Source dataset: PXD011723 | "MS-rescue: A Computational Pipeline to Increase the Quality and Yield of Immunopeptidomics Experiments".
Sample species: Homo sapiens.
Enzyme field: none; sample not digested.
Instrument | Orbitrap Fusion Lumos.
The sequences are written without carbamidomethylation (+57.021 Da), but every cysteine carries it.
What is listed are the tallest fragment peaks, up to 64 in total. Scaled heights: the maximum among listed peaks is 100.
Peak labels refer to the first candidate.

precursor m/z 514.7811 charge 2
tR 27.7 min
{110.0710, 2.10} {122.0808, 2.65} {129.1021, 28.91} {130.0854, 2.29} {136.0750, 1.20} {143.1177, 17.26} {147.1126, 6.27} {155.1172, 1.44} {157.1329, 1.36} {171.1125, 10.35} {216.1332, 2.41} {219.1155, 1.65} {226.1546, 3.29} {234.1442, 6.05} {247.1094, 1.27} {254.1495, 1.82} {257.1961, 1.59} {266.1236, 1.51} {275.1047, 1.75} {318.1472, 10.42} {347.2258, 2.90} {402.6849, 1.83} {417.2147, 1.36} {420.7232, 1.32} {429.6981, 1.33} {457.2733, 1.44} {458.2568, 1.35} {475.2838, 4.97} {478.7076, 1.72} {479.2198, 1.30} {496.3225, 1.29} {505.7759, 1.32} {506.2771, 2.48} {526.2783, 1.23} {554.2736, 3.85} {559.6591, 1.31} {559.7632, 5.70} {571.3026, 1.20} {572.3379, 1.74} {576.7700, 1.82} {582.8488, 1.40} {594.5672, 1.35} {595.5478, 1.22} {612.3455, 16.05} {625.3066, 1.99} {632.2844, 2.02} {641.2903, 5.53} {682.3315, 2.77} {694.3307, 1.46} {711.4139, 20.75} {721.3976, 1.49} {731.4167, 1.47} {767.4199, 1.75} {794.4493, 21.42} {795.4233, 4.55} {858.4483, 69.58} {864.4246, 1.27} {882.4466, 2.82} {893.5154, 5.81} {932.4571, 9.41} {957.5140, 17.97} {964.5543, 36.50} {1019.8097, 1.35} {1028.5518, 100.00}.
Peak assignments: 110.0710 = H immonium | 129.1021 = y1-18 | 130.0854 = y1-17 | 143.1177 = a2 | 147.1126 = y1 | 171.1125 = b2 | 216.1332 = y2-18 | 219.1155 = internal VM[Oxidation]-28 | 234.1442 = y2 | 247.1094 = internal VM[Oxidation] | 254.1495 = b3-64 | 266.1236 = internal HQ | 318.1472 = b3 | 347.2258 = y3 | 417.2147 = b4 | 420.7232 = y7-18^2 | 457.2733 = y4-18 | 458.2568 = y4-17 | 475.2838 = y4 | 505.7759 = parent-18^2 | 526.2783 = a5 | 554.2736 = b5 | 612.3455 = y5 | 682.3315 = b6 | 711.4139 = y6 | 731.4167 = b7-64 | 767.4199 = a7 | 794.4493 = y7-64 | 795.4233 = b7 | 858.4483 = y7 | 882.4466 = b8 | 893.5154 = y8-64 | 957.5140 = y8 | 1028.5518 = parent
Potential peptides:
* AVM[Oxidation]VHQLSK (prob. 0.99)
Modified residues: oxidation on M3
Error: -0.8 ppm
Matched intensity: 79%
Bonds covered: 8 of 8
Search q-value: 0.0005
Source protein: Catenin beta-1 (CTNNB1, P35222)
Position in protein: 172-180